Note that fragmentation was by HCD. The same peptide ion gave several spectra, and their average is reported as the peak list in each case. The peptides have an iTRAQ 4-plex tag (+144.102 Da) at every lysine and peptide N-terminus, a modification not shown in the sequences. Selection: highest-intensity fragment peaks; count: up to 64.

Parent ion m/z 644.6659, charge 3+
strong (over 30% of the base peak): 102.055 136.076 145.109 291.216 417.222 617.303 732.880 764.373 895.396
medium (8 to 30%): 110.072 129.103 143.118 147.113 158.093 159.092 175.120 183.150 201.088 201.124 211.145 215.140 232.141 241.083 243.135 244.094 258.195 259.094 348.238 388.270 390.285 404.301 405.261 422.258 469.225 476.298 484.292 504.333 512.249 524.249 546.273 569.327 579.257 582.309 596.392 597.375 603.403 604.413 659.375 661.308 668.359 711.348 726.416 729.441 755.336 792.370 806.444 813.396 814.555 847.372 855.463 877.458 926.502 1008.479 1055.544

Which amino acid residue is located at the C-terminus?
Residue: arginine (R).

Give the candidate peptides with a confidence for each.
IPELEEAELFAEGQGR
Match confidence: 99%
Not ruled out: none found

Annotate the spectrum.
102.06 is imm E | 145.11 is cleaved tag | 158.09 is y1-NH3 | 175.12 is y1 | 232.14 is y2 | 258.20 is b1 | 417.22 is y4 | 469.23 is internal-PELE | 484.29 is b3 | 597.38 is b4 | 617.30 is y6 | 726.42 is b5 | 764.37 is y7 | 855.46 is b6 | 877.46 is y8 | 926.50 is b7 | 1055.54 is b8

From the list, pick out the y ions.
y1, y2, y4, y6, y7 and y8.

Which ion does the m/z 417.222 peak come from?
The signal at m/z 417.222 is annotated y4: the last 4 residues (GQGR), charge 1+.

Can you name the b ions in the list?
b1, b3, b4, b5, b6, b7 and b8.